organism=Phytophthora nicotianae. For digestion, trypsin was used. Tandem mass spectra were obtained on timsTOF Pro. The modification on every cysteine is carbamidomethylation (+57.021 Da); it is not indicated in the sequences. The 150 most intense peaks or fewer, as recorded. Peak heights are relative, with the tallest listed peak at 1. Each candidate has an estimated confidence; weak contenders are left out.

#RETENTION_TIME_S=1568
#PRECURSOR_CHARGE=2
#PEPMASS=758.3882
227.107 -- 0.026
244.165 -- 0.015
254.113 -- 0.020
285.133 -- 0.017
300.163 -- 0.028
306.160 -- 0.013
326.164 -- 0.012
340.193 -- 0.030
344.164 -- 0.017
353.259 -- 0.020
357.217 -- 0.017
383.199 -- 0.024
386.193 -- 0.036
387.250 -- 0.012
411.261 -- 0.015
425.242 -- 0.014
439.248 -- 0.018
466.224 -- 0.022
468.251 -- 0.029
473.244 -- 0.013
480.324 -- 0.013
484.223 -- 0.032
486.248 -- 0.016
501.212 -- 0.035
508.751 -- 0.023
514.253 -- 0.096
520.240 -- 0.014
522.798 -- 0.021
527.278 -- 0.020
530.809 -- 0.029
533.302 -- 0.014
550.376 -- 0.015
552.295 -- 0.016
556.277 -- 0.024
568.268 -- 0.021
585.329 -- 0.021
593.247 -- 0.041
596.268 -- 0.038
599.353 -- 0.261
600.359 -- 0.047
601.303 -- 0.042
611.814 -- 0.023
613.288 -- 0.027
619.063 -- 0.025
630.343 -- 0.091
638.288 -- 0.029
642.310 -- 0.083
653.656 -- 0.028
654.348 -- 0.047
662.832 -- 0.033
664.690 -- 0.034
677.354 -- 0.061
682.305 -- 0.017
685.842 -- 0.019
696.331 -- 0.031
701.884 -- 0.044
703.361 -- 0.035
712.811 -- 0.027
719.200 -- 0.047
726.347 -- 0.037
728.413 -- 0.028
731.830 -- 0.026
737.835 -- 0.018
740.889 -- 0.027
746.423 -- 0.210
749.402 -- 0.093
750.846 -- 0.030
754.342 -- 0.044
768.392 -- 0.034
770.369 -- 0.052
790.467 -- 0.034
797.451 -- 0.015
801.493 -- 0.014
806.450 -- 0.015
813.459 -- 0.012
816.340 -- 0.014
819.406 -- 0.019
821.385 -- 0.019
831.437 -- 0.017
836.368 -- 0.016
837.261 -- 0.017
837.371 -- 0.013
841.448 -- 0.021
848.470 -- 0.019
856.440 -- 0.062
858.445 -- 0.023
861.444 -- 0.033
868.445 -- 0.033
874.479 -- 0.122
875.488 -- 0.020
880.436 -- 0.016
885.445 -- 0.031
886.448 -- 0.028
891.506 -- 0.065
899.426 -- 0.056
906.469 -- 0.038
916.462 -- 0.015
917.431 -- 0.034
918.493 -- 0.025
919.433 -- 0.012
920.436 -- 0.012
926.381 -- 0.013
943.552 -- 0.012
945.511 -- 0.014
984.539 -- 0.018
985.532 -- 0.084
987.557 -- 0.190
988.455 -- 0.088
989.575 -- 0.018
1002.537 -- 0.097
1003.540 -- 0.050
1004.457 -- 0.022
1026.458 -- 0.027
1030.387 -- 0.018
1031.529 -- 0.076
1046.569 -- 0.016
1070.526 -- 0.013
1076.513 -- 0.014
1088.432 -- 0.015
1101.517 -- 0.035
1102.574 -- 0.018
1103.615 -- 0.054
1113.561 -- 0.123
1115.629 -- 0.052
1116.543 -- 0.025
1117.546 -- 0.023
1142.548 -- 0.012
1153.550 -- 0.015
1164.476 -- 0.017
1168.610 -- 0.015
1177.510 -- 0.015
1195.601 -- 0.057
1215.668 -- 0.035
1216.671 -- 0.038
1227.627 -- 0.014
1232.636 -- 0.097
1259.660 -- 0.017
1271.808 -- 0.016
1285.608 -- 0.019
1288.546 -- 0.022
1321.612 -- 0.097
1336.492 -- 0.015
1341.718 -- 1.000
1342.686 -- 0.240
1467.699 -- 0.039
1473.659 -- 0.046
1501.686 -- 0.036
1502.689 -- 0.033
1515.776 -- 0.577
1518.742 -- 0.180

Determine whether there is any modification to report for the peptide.
Nope.

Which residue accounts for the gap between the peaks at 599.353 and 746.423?
Delta = 147.070; match: phenylalanine (F) (residue mass 147.068).

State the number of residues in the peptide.
It has 13 residues.

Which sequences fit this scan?
SSPELQQFPQLNK (good)

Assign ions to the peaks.
254.113 [b3-H2O]; 357.217 [y3-NH3]; 514.253 [b5]; 599.353 [y5]; 600.359 [y5 13C]; 642.310 [b6]; 746.423 [y6]; 770.369 [b7]; 874.479 [y7]; 875.488 [y7 13C]; 899.426 [b8-H2O]; 917.431 [b8]; 1002.537 [y8]; 1003.540 [y8 13C]; 1115.629 [y9]; 1142.548 [b10]; 1227.627 [y10-NH3]; 1341.718 [y11]; 1515.776 [p]

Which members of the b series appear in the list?
b5, b6, b7, b8 and b10.

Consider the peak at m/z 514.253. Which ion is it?
The peak at m/z 514.253 is b5: the first 5 residues (SSPEL), charge 1+.